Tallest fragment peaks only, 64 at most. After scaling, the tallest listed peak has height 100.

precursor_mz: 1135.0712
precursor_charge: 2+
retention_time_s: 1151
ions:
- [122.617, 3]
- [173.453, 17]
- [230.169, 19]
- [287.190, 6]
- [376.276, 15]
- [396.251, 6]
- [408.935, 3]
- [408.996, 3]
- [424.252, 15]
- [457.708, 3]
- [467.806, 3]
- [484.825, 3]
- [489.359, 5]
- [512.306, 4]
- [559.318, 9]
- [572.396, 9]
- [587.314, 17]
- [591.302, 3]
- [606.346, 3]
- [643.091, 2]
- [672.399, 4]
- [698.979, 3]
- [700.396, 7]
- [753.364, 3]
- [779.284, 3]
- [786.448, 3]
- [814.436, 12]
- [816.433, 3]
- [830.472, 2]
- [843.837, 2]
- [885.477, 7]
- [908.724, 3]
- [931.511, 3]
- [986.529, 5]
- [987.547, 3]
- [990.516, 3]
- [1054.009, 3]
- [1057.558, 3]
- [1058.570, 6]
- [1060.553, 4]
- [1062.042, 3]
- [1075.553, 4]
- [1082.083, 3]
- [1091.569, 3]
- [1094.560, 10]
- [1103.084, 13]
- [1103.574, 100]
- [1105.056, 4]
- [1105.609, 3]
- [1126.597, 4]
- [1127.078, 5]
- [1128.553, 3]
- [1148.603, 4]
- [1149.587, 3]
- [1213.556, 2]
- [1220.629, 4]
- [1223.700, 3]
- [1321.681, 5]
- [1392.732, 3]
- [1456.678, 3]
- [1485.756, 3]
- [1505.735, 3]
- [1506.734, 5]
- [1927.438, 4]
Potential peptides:
- (+229.16)-GHYLNATAGTC(+57.02)EEM(+15.99)IK(+229.16) | about even, 50%
- (+229.16)-GHYLNATAGTC(+57.02)EEM(+15.99)LK(+229.16) | about even, 50%
Mass alone cannot separate the I and L versions.
Precursor neutral mass: 2268.128 Da
Marked peaks (top candidate): 376.276 [y(1)], 489.359 [y(2)], 287.190 [b(1)], 424.252 [b(2)], 587.314 [b(3)], 700.396 [b(4)], 814.436 [b(5)], 885.477 [b(6)], 986.529 [b(7)], 1057.558 [b(8)], 572.396 [y(3)-CH4SO], 990.516 [y(6)-CH4SO], 396.251 [a(2)], 559.318 [a(3)], 672.399 [a(4)], 786.448 [a(5)], 230.169 [tag ion]

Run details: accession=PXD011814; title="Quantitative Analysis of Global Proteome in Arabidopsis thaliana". The biological source of the sample is Arabidopsis thaliana. Recorded for this sample: material: seedling. The protease here was trypsin. Instrument and fragmentation method: Q Exactive, HCD.